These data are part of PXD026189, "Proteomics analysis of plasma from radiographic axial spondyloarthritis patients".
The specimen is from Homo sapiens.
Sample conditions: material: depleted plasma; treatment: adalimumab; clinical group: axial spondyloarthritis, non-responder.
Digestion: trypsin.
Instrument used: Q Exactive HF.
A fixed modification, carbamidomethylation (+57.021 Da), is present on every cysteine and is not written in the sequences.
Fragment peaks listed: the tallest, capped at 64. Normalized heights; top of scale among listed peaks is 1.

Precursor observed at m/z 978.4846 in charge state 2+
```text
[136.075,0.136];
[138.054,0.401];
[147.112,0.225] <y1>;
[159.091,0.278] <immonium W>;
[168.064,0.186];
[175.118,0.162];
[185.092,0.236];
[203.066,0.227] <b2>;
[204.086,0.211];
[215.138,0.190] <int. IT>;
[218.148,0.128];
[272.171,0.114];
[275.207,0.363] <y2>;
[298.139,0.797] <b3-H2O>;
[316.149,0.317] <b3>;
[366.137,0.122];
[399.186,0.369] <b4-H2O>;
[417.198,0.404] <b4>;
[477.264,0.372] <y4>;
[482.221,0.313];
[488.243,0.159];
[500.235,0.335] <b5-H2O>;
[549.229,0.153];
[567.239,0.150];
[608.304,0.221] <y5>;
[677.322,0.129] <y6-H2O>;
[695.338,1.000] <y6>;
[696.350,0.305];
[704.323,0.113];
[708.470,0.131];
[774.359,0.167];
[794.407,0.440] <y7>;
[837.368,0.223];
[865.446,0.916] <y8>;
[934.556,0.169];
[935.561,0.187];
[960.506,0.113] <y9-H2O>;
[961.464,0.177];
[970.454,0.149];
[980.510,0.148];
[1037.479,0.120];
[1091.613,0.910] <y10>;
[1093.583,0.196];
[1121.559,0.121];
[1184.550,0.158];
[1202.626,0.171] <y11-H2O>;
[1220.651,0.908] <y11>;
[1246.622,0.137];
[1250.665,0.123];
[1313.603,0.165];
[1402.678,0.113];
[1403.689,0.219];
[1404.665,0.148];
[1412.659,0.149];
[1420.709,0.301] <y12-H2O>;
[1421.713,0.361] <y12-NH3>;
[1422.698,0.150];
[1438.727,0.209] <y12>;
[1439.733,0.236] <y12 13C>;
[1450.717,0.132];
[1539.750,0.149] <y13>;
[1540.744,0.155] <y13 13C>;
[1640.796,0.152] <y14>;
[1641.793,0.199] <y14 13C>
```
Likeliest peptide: DSITTW[+31.9898]EILAVSMSDKK (0.90)
Elemental formula: C84H138N20O31S
Calculated monoisotopic mass: 1954.9558 Da
Mass error: -0.6 ppm
Intensity explained: 63%
Bond coverage: 13 of 16
Stretches of unproven order: D1-S2, S14-D15